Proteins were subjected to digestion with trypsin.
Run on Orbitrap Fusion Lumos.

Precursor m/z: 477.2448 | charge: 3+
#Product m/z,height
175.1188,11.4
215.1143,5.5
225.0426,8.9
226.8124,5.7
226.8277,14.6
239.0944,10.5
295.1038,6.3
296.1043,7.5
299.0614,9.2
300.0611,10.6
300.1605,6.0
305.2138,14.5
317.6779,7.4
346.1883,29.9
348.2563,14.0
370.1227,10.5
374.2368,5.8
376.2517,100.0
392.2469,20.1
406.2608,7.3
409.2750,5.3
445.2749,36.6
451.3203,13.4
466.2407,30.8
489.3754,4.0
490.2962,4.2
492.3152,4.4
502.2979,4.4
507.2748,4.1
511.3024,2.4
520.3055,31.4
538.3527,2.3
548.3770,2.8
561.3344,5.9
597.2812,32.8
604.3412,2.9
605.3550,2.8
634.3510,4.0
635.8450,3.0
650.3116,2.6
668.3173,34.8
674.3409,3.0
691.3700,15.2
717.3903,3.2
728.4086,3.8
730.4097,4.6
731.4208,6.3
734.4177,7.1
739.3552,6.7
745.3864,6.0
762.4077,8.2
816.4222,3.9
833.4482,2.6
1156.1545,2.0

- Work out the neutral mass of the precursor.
  It is 1428.713 Da, since (m/z − 1.00728) × 3 gives that value.

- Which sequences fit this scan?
  [TMTpro]-SQNGAAMSFGR
Conf.: very strong, 99%

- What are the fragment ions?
  668.3173: y6; 597.2812: y5; 520.3055: b2; 466.2407: y4; 392.2469: b1; 691.3700: b4; 305.2138: cleaved tag; 175.1188: y1; 762.4077: b5; 739.3552: y7; 745.3864: b5-NH3; 215.1143: y2-NH3; 492.3152: a2; 502.2979: b2-H2O; 634.3510: b3; 816.4222: b6-NH3; 674.3409: b4-NH3; 833.4482: b6; 650.3116: y6-H2O

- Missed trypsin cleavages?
  None were missed.

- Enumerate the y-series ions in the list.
  y1, y4, y5, y6 and y7.

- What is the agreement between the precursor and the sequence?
  Expected m/z 477.2441; deviation +1.5 ppm.

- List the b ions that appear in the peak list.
  b1, b2, b3, b4, b5 and b6.